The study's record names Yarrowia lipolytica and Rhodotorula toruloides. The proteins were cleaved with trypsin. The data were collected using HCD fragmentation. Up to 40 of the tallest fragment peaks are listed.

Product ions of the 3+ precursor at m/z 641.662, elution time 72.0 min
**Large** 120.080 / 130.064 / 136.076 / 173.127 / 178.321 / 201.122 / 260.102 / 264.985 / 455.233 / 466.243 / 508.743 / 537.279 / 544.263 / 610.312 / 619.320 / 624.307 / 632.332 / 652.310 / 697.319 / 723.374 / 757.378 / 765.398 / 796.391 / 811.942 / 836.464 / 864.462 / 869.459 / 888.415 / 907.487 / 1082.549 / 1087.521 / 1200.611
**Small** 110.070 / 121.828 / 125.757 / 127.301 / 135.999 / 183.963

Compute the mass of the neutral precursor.
From (m/z − 1.00728) × 3 we get 1921.964 Da.

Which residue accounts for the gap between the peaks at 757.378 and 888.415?
With a residue mass of 131.040, methionine (M) matches the gap of 131.037.

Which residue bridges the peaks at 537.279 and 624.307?
The observed gap, 87.028, agrees with the residue mass of serine (S), 87.032.

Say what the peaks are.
{"Y immonium": 136.076, "y3": 466.243, "b9(2+)": 508.743, "y4": 537.279, "b10(2+)": 544.263, "y11-H2O(2+)": 610.312, "y11(2+)": 619.320, "y5": 624.307, "y6": 723.374, "b7": 757.378, "y7": 836.464, "b8": 888.415, "y8": 907.487, "b10": 1087.521, "b11": 1200.611}

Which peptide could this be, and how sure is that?
1. TDREIAAMQALVSAYQR 0.99

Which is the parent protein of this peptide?
COP9 signalosome complex subunit 2 (FGENESH: predicted gene_1.75, A0A0K3C3R4, Rhodotorula toruloides), residues 308 to 324.

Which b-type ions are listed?
b7, b8, b9, b10 and b11.